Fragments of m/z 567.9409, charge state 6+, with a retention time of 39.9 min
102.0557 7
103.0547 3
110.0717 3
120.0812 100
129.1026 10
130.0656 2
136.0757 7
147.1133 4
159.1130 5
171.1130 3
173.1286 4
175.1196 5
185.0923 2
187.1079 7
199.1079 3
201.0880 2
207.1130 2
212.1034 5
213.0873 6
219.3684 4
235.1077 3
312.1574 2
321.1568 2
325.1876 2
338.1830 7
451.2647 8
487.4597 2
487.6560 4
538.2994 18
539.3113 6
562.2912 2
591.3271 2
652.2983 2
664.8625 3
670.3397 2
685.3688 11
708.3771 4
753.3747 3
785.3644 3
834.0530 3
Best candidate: TDTSHHDQDHPTFNKITPNLAEFAFSLYR - 60%
Observed mass: 3401.602 Da
Identified fragments:
| m/z | ion |
|---|---|
| 102.06 | imm E |
| 110.07 | imm H |
| 120.08 | imm F |
| 136.08 | imm Y |
| 171.11 | internal PT-CO |
| 175.12 | y1 |
| 199.11 | internal PT |
| 201.09 | internal AE |
| 207.11 | internal FS-CO |
| 212.10 | internal PN |
| 235.11 | internal FS |
| 321.16 | y2-NH3 |
| 325.19 | internal PNL |
| 338.18 | y2 |
| 451.26 | y3 |
| 538.30 | y4 |
| 685.37 | y5 |
| 834.05 | b22+++ |

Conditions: Biological source: Homo sapiens. The sample: material: HDL from plasma; clinical group: hemodialysis, non-diabetic. Protease used: trypsin. The mass spectrometer used for acquisition was Q Exactive.